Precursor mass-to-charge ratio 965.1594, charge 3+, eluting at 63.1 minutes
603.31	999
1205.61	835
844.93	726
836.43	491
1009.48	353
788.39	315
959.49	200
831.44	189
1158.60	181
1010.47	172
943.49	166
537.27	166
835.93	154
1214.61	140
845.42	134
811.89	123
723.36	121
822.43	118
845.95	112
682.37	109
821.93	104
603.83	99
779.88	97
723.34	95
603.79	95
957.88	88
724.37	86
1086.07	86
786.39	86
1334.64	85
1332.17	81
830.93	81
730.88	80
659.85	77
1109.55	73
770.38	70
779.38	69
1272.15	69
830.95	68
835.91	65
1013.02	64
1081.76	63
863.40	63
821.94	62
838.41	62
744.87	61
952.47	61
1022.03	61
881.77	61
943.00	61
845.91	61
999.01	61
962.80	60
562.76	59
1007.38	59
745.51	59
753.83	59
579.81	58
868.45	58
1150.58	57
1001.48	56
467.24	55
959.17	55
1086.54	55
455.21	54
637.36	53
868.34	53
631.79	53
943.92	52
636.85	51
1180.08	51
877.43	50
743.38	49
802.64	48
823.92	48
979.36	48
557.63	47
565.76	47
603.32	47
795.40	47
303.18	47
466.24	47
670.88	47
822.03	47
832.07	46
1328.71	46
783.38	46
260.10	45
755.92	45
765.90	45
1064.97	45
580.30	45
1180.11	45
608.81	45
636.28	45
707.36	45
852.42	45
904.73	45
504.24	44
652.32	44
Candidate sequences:
1. VKPEEVSEFLLGC[Carbamidomethyl]SLPVGTQWAYAGR	0.99
PTMs: carbamidomethylation on C13
Calculated monoisotopic mass: 2892.4480 Da
Error: +2.9 ppm
Share of listed intensity explained: 56%
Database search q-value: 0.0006
From protein: 3-ketoacyl-CoA thiolase (NEF87_001314, A0ABY6HRC0)
Location: 55-80
Taxon: Candidatus Lokiarchaeum
Measured neutral mass: 2892.456 Da
Fragment assignments: 303.18 y3; 466.24 y4; 537.27 y5; 579.81 b10^2; 603.31 y11^2; 659.85 y12^2; 682.37 b6; 723.36 y6; 744.87 b13^2; 779.38 b14-H2O^2; 779.88 b14-NH3^2; 783.38 y14^2; 788.39 b14^2; 811.89 y15^2; 835.93 b15-H2O^2; 836.43 b15-NH3^2; 844.93 b15^2; 868.45 y16^2; 943.00 b17^2; 952.47 y8; 959.17 parent-H2O^3; 959.49 parent-NH3^3; 1009.48 y9; 1013.02 b19-H2O^2; 1022.03 b19^2; 1086.07 b20^2; 1158.60 b10; 1205.61 y11; 1214.61 b22^2; 1328.71 b12

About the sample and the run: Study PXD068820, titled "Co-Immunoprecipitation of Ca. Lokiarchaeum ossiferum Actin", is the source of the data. The sample comes from Candidatus Lokiarchaeum ossiferum. The sample: material: formaldehyde-crosslinked cell lysate; treatment: IgG beads (control); extract: immunoprecipitation, on-bead digest. Protease for the digest: trypsin. These spectra were measured on timsTOF HT.